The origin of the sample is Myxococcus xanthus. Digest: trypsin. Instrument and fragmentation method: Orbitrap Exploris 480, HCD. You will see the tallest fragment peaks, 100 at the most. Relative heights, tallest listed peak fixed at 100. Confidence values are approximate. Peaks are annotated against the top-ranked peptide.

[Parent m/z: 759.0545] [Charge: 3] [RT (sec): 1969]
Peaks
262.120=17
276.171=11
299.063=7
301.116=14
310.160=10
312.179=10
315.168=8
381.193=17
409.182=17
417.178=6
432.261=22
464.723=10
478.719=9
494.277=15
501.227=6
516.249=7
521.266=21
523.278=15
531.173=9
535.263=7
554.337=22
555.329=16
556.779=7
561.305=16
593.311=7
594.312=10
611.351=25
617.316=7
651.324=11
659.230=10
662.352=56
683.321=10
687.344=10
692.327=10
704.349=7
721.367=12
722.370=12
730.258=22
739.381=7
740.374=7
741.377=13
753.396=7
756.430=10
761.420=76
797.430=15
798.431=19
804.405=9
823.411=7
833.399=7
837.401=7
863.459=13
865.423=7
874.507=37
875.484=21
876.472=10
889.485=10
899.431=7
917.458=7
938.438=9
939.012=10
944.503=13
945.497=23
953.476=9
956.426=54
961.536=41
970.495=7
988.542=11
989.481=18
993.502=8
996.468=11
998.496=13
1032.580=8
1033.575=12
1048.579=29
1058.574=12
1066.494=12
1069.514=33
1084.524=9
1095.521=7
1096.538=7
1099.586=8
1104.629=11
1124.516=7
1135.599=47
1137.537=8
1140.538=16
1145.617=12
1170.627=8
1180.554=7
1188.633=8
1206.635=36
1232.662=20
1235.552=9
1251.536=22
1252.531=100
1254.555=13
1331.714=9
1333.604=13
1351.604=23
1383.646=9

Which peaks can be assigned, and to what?
y3: 432.261
y4: 561.305
y5: 662.352
y6: 761.420
y7: 874.507
y8: 961.536
y10: 1135.599
y11: 1206.635
b2: 276.171
b9: 956.426
b9^2: 478.719
b10: 1069.514
b10^2: 535.263
y8-NH3: 944.503
y11-H2O: 1188.633
b14-H2O: 1383.646
b14-H2O^2: 692.327
int. TEW: 417.178
int. VTEW: 516.249

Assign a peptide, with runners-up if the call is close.
FKTFGC[Carbamidomethyl]GSAIASSSLVTEWVK (0.99)

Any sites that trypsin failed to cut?
Total missed: 1 (after K2).

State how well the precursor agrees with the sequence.
From the calculated m/z, 759.0524, an error of +2.7 ppm follows.

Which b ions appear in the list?
b2, b9 and b10.